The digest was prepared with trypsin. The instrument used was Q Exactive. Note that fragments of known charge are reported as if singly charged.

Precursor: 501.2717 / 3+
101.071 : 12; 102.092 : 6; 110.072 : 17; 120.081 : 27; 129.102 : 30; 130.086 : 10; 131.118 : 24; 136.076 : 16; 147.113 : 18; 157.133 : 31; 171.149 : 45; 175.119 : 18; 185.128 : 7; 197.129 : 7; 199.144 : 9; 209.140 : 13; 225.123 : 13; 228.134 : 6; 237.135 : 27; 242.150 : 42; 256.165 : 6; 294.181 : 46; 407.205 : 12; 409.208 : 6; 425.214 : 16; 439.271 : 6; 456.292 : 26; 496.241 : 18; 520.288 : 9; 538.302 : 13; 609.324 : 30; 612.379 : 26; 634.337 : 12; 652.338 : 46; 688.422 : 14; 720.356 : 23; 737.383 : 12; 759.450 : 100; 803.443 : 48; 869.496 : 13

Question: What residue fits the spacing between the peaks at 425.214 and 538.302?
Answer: Spacing 113.088 -> leucine or isoleucine (L/I), residue mass 113.084.

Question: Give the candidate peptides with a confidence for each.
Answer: HVSTLNIQLSDFK (prob. 0.99)

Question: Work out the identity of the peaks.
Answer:
- y1, 147.113
- y2, 294.181
- y3, 409.208
- y4, 496.241
- y5, 609.324
- y6, 737.383
- b2, 237.135
- b4, 425.214
- b5, 538.302
- b6, 652.338
- y1-18, 129.102
- y1-17, 130.086
- y6-17, 720.356
- b4-18, 407.205
- b5-18, 520.288
- b6-18, 634.337
- a2, 209.140
- int LN, 228.134
- int IQ, 242.150
- imm Q, 101.071
- imm H, 110.072
- imm F, 120.081